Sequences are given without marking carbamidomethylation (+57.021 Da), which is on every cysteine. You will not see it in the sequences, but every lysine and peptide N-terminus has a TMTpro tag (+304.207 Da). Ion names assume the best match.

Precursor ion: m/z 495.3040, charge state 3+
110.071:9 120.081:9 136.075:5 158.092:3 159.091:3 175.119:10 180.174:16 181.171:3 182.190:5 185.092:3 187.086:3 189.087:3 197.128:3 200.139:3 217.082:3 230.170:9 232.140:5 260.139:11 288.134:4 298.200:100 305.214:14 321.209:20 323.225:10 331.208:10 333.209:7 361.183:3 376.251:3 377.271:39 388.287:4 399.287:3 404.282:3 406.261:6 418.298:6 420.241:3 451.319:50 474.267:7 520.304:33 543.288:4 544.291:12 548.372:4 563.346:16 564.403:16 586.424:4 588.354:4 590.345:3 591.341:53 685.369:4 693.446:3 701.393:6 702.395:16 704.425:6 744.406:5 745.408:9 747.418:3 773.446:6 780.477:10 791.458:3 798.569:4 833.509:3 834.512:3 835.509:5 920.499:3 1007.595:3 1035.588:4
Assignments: 305.214 [whole tag] | 406.261 [b1] | 451.319 [y1] | 520.304 [b2] | 563.346 [a3] | 564.403 [y2] | 591.341 [b3] | 693.446 [y3] | 704.425 [b4] | 773.446 [b5-H2O] | 780.477 [y4] | 791.458 [b5] | 920.499 [b6]
Best candidate: TNAISEIK
Confidence in the match: confident
Elemental formula: C53[13C]14H116N12[15N]4O20; Calculated mass: 1482.8903 Da; Share of listed intensity explained: 34%; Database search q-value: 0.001; Source protein: Drebrin-like protein (Dbnl, Q62418); Location: 165-172; Taxon: Mus musculus; Observed mass: 1482.890 Da; Order not shown by the fragments: none

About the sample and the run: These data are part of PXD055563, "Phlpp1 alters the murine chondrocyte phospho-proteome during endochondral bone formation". organism=Mus musculus. Conditions of this sample: material: chondrocytes; extract: total protein (unenriched); fraction: 05. Enzymatic digestion was performed using trypsin. The instrument was Orbitrap Fusion Lumos.